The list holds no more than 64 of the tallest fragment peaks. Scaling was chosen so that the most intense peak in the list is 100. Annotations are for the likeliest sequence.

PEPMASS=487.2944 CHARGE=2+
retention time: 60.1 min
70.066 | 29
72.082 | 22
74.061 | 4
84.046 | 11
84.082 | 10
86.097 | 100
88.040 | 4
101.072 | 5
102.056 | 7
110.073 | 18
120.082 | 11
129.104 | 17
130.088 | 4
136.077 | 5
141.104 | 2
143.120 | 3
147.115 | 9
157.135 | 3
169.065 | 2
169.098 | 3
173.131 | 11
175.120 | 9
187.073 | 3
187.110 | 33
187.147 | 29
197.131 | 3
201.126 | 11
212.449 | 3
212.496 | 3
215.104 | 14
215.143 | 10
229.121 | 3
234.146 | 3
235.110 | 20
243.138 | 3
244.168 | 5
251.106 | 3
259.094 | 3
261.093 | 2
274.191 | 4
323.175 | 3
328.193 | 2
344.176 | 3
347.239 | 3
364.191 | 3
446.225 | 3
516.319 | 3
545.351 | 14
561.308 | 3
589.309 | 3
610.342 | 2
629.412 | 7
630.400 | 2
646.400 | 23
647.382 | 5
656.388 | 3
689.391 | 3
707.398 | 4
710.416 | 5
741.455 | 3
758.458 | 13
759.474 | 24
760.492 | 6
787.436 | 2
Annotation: 72.082 imm V, 74.061 imm T, 86.097 imm L/I, 88.040 a_1, 173.131 internal LS-CO, 175.120 y_1, 187.110 a_2, 187.147 internal LT-CO, 197.131 internal LT-H2O, 201.126 internal LS, 215.104 b_2, 215.143 internal LT, 328.193 b_3, 545.351 y_5, 646.400 y_6, 741.455 y_7-H2O, 759.474 y_7
Top candidate: DVLTGLSIR (prob. 65%); or none of these (prob. 35%)
Observed mass: 972.574 Da

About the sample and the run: Sample organism: Homo sapiens. Recorded for this sample: strain: HK-2; material: cells. Protease for the digest: trypsin. Mass spectrometer: Q Exactive. Fragmentation method: HCD.